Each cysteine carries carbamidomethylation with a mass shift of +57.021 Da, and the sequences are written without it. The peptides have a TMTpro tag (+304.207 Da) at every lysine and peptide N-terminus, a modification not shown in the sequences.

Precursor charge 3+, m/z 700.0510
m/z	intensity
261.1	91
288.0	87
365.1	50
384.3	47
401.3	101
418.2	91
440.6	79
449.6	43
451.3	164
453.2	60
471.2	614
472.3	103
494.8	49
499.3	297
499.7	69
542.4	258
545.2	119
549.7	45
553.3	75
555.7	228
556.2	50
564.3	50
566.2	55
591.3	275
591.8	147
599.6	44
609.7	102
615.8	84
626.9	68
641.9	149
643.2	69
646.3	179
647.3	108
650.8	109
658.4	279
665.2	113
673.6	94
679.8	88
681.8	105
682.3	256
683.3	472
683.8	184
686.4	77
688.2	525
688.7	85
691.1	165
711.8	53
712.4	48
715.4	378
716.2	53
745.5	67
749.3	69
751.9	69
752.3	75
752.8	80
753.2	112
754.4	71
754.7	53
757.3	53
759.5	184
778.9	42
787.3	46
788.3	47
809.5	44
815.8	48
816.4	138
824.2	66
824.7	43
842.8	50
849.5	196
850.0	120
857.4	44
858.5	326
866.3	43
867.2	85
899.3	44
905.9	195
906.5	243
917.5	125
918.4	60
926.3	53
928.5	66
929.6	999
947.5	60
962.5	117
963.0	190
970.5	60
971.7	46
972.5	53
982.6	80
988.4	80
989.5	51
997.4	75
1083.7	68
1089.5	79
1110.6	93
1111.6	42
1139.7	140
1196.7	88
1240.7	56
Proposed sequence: SEFTEVIATTGGEALLR (0.90)
PTMs: only the fixed ones | Chemical formula: C86[13C]7H153N21[15N]2O31 | Calculated monoisotopic mass: 2097.1278 Da | Intensity explained: 26% | Cleavages seen: 9 of 16 | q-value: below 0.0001 | Source protein: Lanthionine biosynthesis cyclase LanC (KY5_6143c, A0A291QHH4) | Residues: 165-181 | Stretches of unproven order: S1-V6, G12-A14
Assignments: 288.0 = y2, 401.3 = y3, 658.4 = y6, 715.4 = y7, 816.4 = y8, 917.5 = y9, 988.4 = y10, 494.8 = y10++, 997.4 = b6, 1110.6 = b7, 591.3 = b8++, 641.9 = b9++, 849.5 = b14++, 906.5 = b15++, 963.0 = b16++, 384.3 = y3-NH3, 683.3 = b10-H2O++, 716.2 = y7 iso1, 918.4 = y9 iso1, 989.5 = y10 iso1, 1111.6 = b7 iso1

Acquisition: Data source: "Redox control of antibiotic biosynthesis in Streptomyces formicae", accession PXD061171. Sample species: Streptomyces formicae. Cleavage enzyme: trypsin. Note that the data were acquired on Orbitrap Eclipse with CID fragmentation. Low-resolution MS/MS; allow 0.5 m/z on fragment masses.